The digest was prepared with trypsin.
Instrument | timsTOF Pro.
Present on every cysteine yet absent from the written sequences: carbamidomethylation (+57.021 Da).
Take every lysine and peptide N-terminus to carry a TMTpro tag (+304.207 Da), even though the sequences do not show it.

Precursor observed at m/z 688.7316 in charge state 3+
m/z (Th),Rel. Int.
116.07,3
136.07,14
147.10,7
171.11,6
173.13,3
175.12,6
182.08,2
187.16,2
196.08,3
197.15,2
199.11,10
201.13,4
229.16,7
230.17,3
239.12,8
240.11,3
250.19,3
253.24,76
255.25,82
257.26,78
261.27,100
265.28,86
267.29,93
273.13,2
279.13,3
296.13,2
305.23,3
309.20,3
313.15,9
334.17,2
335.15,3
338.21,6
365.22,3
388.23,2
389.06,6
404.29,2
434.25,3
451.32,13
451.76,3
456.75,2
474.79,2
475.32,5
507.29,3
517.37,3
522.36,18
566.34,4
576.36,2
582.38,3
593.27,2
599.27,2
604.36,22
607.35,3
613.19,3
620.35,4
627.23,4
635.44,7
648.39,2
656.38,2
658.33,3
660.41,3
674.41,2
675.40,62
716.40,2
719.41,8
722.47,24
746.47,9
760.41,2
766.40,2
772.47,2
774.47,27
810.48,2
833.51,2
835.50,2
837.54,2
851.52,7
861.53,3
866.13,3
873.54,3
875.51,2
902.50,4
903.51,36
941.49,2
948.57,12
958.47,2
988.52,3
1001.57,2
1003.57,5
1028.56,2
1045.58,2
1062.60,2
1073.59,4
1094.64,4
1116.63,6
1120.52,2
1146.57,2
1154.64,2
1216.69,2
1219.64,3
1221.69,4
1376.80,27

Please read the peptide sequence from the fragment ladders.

The precursor ion (m/z 688.7316, charge 3+) has a neutral mass of 2063.173 Da.

The y ladder begins at 19.018 (water plus a proton) and is read from the C-terminus:
y1 451.32: +432.30 = K(+304.21)
y2 522.36: +71.04 = A
y3 635.44: +113.08 = L/I
y4 722.47: +87.03 = S
y5 851.52: +129.05 = E
y6 948.57: +97.05 = P
y7 1062.60: +114.03 = N
Interval from the last y ion to the full peptide (MH+): 1001.58 = an open gap

The b series goes from the N-terminus, and its starting value is a proton (1.007):
b2 475.32: +474.31 = maybe A + V, or G + L/I, after taking off the terminal +304.21; order not shown
b3 604.36: +129.04 = E
b4 675.40: +71.04 = A
b5 774.47: +99.07 = V
b6 903.51: +129.04 = E
b8 1116.63: +213.12 = maybe G + R, or N + V; order not shown

Across the two ladders, b 903.51 to the complement of y 1062.60: 99.08 = V

From these steps alone: [474.31]EAVEVNPESLAK. Any L could be I.

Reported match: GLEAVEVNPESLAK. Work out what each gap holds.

474.31 = [TMTpro]-GL (calculated 474.313)
The whole peptide comes to 2063.176 Da, against 2063.173 measured.

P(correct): 99%
Matched peaks: 675.40 = b4; 903.51 = b6; 774.47 = b5; 722.47 = y4; 604.36 = b3; 522.36 = y2; 451.32 = y1; 948.57 = y6; 746.47 = a5; 851.52 = y5; 635.44 = y3; 1116.63 = b8; 475.32 = b2; 474.79 = y6++; 833.51 = y5-H2O; 875.51 = a6; 1045.58 = y7-NH3; 1062.60 = y7